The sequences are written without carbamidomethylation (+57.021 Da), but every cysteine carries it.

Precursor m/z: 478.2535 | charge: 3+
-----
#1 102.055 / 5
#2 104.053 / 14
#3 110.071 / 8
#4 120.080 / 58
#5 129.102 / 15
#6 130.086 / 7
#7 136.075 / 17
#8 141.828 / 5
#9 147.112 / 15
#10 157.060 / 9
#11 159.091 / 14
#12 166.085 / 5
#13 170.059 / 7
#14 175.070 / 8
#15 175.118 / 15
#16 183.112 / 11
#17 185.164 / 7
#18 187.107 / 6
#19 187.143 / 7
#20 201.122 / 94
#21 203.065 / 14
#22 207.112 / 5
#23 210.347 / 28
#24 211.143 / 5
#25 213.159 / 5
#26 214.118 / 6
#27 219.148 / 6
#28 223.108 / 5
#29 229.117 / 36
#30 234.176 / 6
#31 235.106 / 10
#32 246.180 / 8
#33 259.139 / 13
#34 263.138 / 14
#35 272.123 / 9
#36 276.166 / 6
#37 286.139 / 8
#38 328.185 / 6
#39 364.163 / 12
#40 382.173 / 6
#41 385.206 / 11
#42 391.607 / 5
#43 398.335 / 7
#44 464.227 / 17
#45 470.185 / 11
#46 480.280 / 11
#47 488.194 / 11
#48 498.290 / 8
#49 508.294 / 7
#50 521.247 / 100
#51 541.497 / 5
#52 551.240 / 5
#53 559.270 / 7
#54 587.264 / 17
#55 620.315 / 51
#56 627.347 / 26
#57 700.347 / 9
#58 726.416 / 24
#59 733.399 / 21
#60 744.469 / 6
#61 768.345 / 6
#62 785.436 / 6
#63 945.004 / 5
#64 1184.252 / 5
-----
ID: SDIGDVLLVGGMTR [99%]
Mods: none | Calculated monoisotopic mass: 1431.7392 Da | Bonds covered: 9 of 13 | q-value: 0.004 | Neutral mass: 1431.739 Da
Assignments: 521.247 is y5 | 620.315 is y6 | 733.399 is y7 | 587.264 is b6 | 464.227 is y4 | 175.118 is y1 | 203.065 is b2 | 104.053 is imm M | 259.139 is y2-NH3 | 385.206 is internal IGDV | 488.194 is b5 | 470.185 is b5-H2O | 700.347 is b7 | 272.123 is internal GDV | 286.139 is internal DIG | 175.070 is a2 | 559.270 is a6 | 328.185 is internal DVL | 276.166 is y2 | 214.118 is internal VGG

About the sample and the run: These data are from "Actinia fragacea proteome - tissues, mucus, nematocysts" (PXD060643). Organism: Actinia fragacea. Experimental condition: extract: SDT buffer protein extract, trypsin digest. The protease here was trypsin. Recorded on Q Exactive HF.